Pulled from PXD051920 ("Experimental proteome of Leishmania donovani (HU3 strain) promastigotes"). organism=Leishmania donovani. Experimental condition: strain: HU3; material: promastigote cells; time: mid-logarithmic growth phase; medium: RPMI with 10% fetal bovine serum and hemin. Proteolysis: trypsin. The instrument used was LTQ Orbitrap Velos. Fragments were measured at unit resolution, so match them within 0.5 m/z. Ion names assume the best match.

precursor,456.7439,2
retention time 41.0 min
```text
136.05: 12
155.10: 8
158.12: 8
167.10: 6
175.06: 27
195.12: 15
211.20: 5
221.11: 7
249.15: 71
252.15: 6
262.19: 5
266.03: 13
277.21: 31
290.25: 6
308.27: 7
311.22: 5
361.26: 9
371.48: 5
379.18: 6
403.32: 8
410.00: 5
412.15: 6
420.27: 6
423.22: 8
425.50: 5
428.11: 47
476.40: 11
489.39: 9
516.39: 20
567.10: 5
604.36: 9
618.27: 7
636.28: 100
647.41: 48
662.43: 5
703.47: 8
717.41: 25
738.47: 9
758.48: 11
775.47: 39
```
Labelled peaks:
* 158.12 = y1-NH3
* 175.06 = y1
* 249.15 = b2-NH3
* 266.03 = b2
* 290.25 = y2
* 379.18 = b3-H2O
* 403.32 = y3
* 516.39 = y4
* 647.41 = y5
* 738.47 = b6
* 758.48 = y6-NH3
* 775.47 = y6
Proposed peptide: HQMLLDR (confidence 99%)
Formula: C38H65N13O11S
Matched intensity: 41%
Backbone bonds with an ion: 6 of 6
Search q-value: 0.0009
Neutral mass: 911.473 Da